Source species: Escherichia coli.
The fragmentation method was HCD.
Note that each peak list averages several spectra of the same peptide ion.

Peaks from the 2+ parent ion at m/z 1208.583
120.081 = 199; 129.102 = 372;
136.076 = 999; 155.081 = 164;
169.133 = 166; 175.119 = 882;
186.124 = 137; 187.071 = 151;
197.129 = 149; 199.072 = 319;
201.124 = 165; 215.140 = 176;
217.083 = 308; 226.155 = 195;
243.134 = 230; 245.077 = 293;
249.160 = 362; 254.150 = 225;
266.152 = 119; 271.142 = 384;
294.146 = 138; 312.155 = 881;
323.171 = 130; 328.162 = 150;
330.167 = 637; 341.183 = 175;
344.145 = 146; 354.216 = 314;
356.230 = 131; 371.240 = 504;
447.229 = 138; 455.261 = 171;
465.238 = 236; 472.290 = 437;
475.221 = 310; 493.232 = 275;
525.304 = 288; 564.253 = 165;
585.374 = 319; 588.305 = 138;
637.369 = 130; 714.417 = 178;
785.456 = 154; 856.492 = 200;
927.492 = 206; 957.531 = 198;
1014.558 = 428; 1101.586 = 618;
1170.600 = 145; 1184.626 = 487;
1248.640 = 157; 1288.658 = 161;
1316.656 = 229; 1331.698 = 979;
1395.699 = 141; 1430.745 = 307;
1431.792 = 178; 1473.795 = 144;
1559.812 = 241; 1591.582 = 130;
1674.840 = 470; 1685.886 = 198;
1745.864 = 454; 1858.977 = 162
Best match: ESLYLADEVF[Deamidated]M[Oxidation]SGTAAEITPVR (99%)
Mods: deamidation on F10 and oxidation on M11
Cleavages seen: 14 of 21
Organism: Escherichia coli
Identified fragments:
120.081 = 199 "immonium F"; 129.102 = 372 "?";
136.076 = 999 "immonium Y"; 155.081 = 164 "?";
169.133 = 166 "int(PV-CO)"; 175.119 = 882 "y1+";
186.124 = 137 "?"; 187.071 = 151 "int(AD)";
197.129 = 149 "int(PV)"; 199.072 = 319 "b2-H2O+";
201.124 = 165 "int(SL)"; 215.140 = 176 "int(IT)";
217.083 = 308 "b2+"; 226.155 = 195 "?";
243.134 = 230 "int(EI)"; 245.077 = 293 "int(DE)";
249.160 = 362 "?"; 254.150 = 225 "?";
266.152 = 119 "?"; 271.142 = 384 "?";
294.146 = 138 "?"; 312.155 = 881 "b3-H2O+";
323.171 = 130 "?"; 328.162 = 150 "?";
330.167 = 637 "b3+"; 341.183 = 175 "?";
344.145 = 146 "int(DEV)"; 354.216 = 314 "y3-NH3+";
356.230 = 131 "?"; 371.240 = 504 "y3+";
447.229 = 138 "?"; 455.261 = 171 "y4-NH3+";
465.238 = 236 "a4+"; 472.290 = 437 "y4+";
475.221 = 310 "b4-H2O+"; 493.232 = 275 "b4+";
525.304 = 288 "?"; 564.253 = 165 "?";
585.374 = 319 "y5+"; 588.305 = 138 "b5-H2O+";
637.369 = 130 "?"; 714.417 = 178 "y6+";
785.456 = 154 "y7+"; 856.492 = 200 "y8+";
927.492 = 206 "?"; 957.531 = 198 "y9+";
1014.558 = 428 "y10+"; 1101.586 = 618 "y11+";
1170.600 = 145 "?"; 1184.626 = 487 "y12-CH4SO+";
1248.640 = 157 "y12+"; 1288.658 = 161 "?";
1316.656 = 229 "?"; 1331.698 = 979 "?";
1395.699 = 141 "?"; 1430.745 = 307 "?";
1431.792 = 178 "?"; 1473.795 = 144 "?";
1559.812 = 241 "?"; 1591.582 = 130 "?";
1674.840 = 470 "?"; 1685.886 = 198 "?";
1745.864 = 454 "?"; 1858.977 = 162 "?"